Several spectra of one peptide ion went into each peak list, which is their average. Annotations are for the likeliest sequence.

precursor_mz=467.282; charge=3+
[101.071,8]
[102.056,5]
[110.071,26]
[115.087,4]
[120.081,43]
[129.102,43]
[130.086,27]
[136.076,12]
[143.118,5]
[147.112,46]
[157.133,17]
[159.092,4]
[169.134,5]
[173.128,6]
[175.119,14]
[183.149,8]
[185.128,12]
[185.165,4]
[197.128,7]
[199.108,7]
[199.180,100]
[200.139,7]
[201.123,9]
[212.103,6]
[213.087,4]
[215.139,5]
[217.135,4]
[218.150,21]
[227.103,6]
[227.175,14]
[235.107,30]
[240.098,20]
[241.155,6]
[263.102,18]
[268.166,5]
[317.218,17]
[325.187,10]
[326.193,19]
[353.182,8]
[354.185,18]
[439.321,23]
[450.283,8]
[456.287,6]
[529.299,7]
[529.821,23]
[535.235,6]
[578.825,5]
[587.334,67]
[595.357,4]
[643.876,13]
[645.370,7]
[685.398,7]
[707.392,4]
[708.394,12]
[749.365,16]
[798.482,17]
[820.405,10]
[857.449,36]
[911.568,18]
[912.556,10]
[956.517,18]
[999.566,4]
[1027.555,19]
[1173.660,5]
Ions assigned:
120.081,imm. F
129.102,y1-H2O
130.086,y1-NH3
147.112,y1
199.180,a2
200.139,y2-H2O
201.123,y2-NH3
213.087,int. PD
218.150,y2
227.175,b2
235.107,int. N(+0.98)F-CO
263.102,int. N(+0.98)F
317.218,y3
456.287,y8^2+
529.299,y5
529.821,y9^2+
578.825,y10-NH3^2+
587.334,y10^2+
643.876,y11^2+
685.398,y6
798.482,y7
911.568,y8
912.556,y8 isotope
1173.660,y10
Suggested sequence: LIN(+0.98)FLLRPDVAK [confident]
PTMs: deamidation on N3
Explained intensity: 57%
Backbone bonds with an ion: 10 of 11
Source protein: Spermidine/putrescine-binding periplasmic protein (potD, P0AFK9)
Location: 274-285

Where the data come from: The sample comes from Escherichia coli. Fragmented by HCD.